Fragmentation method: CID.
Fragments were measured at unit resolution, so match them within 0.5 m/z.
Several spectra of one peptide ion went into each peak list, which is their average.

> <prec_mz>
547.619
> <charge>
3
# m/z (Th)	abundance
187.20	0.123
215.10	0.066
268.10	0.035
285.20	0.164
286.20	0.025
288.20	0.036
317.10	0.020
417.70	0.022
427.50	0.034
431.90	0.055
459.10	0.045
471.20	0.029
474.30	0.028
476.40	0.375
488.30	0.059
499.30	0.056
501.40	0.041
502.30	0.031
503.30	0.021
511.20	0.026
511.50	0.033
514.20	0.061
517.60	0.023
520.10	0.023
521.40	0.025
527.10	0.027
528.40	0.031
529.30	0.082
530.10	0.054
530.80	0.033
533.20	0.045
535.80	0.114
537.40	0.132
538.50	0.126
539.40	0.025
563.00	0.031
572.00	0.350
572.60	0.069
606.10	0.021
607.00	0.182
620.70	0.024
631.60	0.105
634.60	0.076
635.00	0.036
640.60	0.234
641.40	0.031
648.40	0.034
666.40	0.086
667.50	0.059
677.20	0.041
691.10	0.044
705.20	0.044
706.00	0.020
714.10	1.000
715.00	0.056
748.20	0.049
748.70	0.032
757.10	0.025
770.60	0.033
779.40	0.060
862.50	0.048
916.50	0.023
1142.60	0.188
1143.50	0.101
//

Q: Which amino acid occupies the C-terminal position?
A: That is lysine (K).

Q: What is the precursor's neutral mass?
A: Using (m/z − 1.00728) × 3, the mass is 1639.835 Da.

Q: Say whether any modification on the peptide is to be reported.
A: No, nothing to report.

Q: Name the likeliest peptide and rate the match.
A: TLFHPEHLEYINK (high, 99%)

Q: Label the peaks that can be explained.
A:
y4 537.40
y5 666.40
y6 779.40
y7 916.50
y9 1142.60
y9 2+ 572.00
y10 2+ 640.60
y11 2+ 714.10
y11 3+ 476.40
y12 2+ 770.60
b2 215.10
b4 499.30
b7 862.50
b7 2+ 431.90
b8 2+ 488.30
y5-H2O 648.40
y10-H2O 2+ 631.60
a2 187.20
y9 isotope 1143.50